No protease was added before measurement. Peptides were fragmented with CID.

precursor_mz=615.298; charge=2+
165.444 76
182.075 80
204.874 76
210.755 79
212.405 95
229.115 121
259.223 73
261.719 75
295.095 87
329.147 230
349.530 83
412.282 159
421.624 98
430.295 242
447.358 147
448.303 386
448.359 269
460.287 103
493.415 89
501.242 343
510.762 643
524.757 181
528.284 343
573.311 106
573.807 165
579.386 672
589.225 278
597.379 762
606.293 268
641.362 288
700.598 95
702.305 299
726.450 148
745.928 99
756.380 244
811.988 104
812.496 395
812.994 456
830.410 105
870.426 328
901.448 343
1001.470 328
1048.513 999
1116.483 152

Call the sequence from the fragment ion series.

The precursor sits at m/z 615.298 with charge 2+, so the neutral mass is 1228.581 Da.

y series, C-terminal residue first, counted from water plus a proton (19.018):
y2 329.147: +310.129 = a gap that may be F + Y (this step gives no order)
y4 528.284: +199.137 = a gap that may be A + K (this step gives no order)
y5 641.362: +113.078 = L/I
y6 756.380: +115.018 = D
y7 870.426: +114.046 = N
y8 1001.470: +131.044 = M
y9 1116.483: +115.013 = D
Taking the last y ion from MH+ leaves 113.11 = L/I

The b ions, taken from the N-terminus, build up from a proton (1.007):
b2 229.115: +228.108 = a gap that may be D + L/I, or E + V, or M + P (this step gives no order)
b? 589.225: +360.110 = residues left unassigned
b? 702.305: +113.080 = L/I
b? 830.410: +128.105 = K
b? 901.448: +71.038 = A
b? 1048.513: +147.065 = F
MH+ minus water minus the last b ion: 163.07 = Y

The spectrum is assigned to IDMNDIKAFY, calculated mass 1228.580 Da. The mass differences alone cannot distinguish L from I.

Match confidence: high
Fragment matches: y2 at 329.15; y4 at 528.28; y5 at 641.36; y6 at 756.38; y7 at 870.43; y8 at 1001.47; y8^2 at 501.24; y9 at 1116.48; b2 at 229.12; b5 at 589.23; b6 at 702.31; b7 at 830.41; b8 at 901.45; b9 at 1048.51; b9^2 at 524.76; parent-H2O^2 at 606.29; int(IKAF) at 460.29